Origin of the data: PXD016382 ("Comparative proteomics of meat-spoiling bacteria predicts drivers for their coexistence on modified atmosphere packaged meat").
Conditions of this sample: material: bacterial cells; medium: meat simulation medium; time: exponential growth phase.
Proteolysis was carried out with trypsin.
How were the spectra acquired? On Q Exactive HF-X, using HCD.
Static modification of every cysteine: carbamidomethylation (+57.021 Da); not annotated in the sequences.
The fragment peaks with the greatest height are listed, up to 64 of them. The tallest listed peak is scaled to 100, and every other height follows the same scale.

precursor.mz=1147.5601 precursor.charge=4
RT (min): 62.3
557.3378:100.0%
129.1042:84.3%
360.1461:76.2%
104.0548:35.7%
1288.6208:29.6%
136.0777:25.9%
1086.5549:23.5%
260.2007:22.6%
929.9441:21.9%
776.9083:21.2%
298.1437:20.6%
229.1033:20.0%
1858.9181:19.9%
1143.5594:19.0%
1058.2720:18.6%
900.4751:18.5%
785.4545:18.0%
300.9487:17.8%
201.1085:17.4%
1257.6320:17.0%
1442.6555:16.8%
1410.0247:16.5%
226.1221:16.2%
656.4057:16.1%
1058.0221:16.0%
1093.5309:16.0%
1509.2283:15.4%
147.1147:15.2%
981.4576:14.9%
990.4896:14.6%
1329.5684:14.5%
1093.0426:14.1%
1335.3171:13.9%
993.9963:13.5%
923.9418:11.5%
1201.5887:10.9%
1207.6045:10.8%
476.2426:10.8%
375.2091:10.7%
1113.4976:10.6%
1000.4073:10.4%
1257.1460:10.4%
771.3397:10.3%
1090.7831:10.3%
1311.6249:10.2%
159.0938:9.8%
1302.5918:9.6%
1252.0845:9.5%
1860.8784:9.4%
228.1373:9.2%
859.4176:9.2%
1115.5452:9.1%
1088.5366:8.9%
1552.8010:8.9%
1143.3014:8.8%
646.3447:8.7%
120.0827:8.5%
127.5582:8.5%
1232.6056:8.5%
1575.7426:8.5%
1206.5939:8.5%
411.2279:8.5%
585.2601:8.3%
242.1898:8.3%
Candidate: MPMPQWGGDLSELKFEDITYYVKPSEGTVSDWDEVPAEIK
Estimated confidence: near certain
Modified residues: none
Elemental formula: C208H308N46O67S2
Explained intensity: 74%
Protein match: Fe-S cluster assembly protein SufB (sufB, A0A1D2KL64)
Species: Brochothrix thermosphacta
Peak annotations: imm(M) = 104.0548, imm(F) = 120.0827, y1-H2O = 129.1042, imm(Y) = 136.0777, y1 = 147.1147, imm(W) = 159.0938, a2 = 201.1085, int. PQ = 226.1221, b2 = 229.1033, y2-H2O = 242.1898, y2 = 260.2007, int. PAE = 298.1437, b3 = 360.1461, int. PAEI = 411.2279, y5 = 557.3378, b5 = 585.2601, y6 = 656.4057, b6 = 771.3397, y7 = 785.4545, b15 2+ = 859.4176, y8 = 900.4751, b16 2+ = 923.9418, y17 2+ = 929.9441, b17 2+ = 981.4576, y18 2+ = 993.9963, b9 = 1000.4073, y9 = 1086.5549, b19 2+ = 1088.5366, b10 = 1113.4976, prec-NH3 4+ = 1143.3014, prec-NH3 4+ isotope = 1143.5594, y10 = 1201.5887, y21 2+ = 1206.5939, y22 2+ = 1257.1460, y11 = 1288.6208, b12 = 1329.5684, y37 3+ = 1410.0247, b13 = 1442.6555, y26 2+ = 1509.2283, y17 = 1858.9181